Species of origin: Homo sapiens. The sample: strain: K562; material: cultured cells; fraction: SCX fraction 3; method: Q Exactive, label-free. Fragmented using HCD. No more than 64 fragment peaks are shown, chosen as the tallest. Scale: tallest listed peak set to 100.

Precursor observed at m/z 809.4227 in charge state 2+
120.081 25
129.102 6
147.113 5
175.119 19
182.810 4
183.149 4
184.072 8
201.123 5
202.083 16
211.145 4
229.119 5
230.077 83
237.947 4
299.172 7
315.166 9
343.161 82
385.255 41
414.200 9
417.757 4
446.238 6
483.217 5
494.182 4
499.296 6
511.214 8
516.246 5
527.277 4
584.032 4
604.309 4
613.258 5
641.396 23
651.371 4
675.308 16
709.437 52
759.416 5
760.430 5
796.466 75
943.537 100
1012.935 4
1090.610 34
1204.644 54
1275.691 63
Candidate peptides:
- NDIANFFSPLNPIR	very strong, 99%
Mods: none | Formula: C74H112N20O21 | Monoisotopic mass: 1616.8311 Da | Precursor mass error: -0.2 ppm | Intensity explained: 88% | Bond coverage: 10 of 13 | Protein match: Heterogeneous nuclear ribonucleoprotein H3 (HNRNPH3, P31942) | Residues: 209-222 | Organism: Homo sapiens | Order not shown by the fragments: N1-D2, P9-L10, P12-I13
Peak assignments:
* 120.081 = F immonium
* 175.119 = y1
* 183.149 = internal PL-CO
* 201.123 = internal DI-CO
* 202.083 = a2
* 211.145 = internal PL
* 229.119 = internal DI
* 230.077 = b2
* 299.172 = internal IAN
* 315.166 = a3
* 343.161 = b3
* 385.255 = y3
* 414.200 = b4
* 446.238 = internal IANF
* 499.296 = y4
* 511.214 = b5-NH3
* 675.308 = b6
* 709.437 = y6
* 796.466 = y7
* 943.537 = y8
* 1090.610 = y9
* 1204.644 = y10
* 1275.691 = y11